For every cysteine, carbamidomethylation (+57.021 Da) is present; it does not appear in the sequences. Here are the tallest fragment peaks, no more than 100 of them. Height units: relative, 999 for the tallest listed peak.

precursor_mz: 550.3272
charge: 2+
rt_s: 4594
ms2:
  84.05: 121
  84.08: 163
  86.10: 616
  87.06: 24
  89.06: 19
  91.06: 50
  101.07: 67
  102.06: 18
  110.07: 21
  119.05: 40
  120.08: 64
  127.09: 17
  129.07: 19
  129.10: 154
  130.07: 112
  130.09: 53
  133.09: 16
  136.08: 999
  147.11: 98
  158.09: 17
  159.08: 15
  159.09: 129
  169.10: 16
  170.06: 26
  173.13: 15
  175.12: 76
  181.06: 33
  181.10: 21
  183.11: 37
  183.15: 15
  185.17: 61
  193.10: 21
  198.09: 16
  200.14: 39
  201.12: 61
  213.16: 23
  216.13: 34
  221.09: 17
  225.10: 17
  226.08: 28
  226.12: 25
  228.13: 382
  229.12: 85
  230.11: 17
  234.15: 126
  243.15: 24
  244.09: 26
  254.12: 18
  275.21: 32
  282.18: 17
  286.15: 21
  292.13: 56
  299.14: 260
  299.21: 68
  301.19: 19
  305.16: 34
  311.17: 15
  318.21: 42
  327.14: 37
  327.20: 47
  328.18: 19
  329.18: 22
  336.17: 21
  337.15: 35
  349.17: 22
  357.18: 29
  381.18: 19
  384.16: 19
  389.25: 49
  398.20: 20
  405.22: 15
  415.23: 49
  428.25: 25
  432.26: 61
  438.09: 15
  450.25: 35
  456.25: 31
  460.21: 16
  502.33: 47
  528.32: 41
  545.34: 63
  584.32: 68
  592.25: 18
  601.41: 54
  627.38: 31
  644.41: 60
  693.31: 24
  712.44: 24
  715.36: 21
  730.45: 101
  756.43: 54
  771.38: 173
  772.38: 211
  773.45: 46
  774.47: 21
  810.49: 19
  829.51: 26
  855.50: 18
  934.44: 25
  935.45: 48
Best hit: GGLVEVINK(+43.01)K
Conf.: 90%
Modifications: carbamylation on K9; Molecular formula: C48H86N14O15; Calculated mass: 1098.6397 Da; Precursor mass error: +0.1 ppm; Taxon: Homo sapiens; Observed mass: 1098.640 Da; Order not shown by the fragments: G1-L3
Peak labels: [(84.05, "imm(E-H2O)"), (84.08, "imm(K-NH3)"), (86.10, "imm(L/I)"), (87.06, "a2"), (102.06, "imm(E)"), (129.10, "y1-H2O"), (130.09, "y1-NH3"), (147.11, "y1"), (200.14, "a3"), (228.13, "b3"), (299.21, "a4"), (301.19, "y2-NH3"), (318.21, "y2"), (327.20, "b4"), (415.23, "y3-NH3"), (428.25, "y7-NH3++"), (432.26, "y3"), (456.25, "b5"), (528.32, "y4-NH3"), (545.34, "y4"), (627.38, "y5-NH3"), (644.41, "y5"), (756.43, "y6-NH3"), (773.45, "y6"), (855.50, "y7-NH3")]

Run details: Protein digestion was performed with trypsin. Tandem mass spectra were obtained on Q Exactive HF by means of HCD fragmentation.